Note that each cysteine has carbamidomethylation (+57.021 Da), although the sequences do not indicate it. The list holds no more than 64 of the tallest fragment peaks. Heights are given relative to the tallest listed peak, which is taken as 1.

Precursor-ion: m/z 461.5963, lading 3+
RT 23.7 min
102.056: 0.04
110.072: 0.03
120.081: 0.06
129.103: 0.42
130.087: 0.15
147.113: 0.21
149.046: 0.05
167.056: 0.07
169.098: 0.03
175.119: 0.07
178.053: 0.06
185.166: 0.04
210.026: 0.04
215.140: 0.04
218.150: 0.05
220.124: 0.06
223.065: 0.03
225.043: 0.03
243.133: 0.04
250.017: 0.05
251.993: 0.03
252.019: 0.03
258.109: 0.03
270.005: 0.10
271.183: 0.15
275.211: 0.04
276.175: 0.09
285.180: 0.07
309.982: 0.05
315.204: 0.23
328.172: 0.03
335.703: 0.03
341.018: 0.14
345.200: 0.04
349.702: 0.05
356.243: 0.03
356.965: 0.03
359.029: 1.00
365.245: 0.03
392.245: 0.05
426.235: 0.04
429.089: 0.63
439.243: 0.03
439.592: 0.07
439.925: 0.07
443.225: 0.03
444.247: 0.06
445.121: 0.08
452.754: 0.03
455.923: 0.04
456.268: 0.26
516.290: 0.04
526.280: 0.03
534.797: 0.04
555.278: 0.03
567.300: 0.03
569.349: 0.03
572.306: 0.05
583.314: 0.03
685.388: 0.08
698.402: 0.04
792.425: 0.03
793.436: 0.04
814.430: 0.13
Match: RGNKIEIQEPAK, probability 99%
Modified residues: none | Elemental formula: C59H103N19O19 | Mass error: -0.5 ppm | Share of listed intensity explained: 40% | Bonds covered: 9 of 11 | From protein: protein-synthesizing GTPase (EIF2S3, D8LMY1) | Residues: 437-448 | Taxon: Ectocarpus siliculosus | Observed mass: 1381.767 Da
Fragment annotation: 102.056 imm E, 129.103 y1-H2O+, 130.087 y1-NH3+, 147.113 y1+, 218.150 y2+, 220.124 b4-NH3++, 276.175 b5-H2O++, 285.180 b5++, 315.204 y3+, 328.172 b3+, 349.702 b6++, 426.235 y4-H2O+, 439.243 b4-NH3+, 444.247 y4+, 455.923 parent-NH3+++, 456.268 b4+, 526.280 b9-NH3++, 534.797 b9++, 555.278 y5-NH3+, 569.349 b5+, 572.306 y5+, 583.314 b10++, 685.388 y6+, 698.402 b6+, 814.430 y7+

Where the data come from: The biological source of the sample is Ectocarpus siliculosus. The study surveys histone post-translational modifications in the brown alga Ectocarpus by mass spectrometry of gel-purified histones. It combines this census with ChIP-seq and RNA-seq of sporophyte and gametophyte generations to relate histone marks to generation-biased gene expression. The deposited runs are identification runs. The sample: strain: Ec32; material: histones from isolated nuclei; extract: acid-extracted histones, SDS-PAGE gel band, protease digest. For digestion, trypsin was used. Instrument = Q Exactive HF-X; fragmentation = HCD.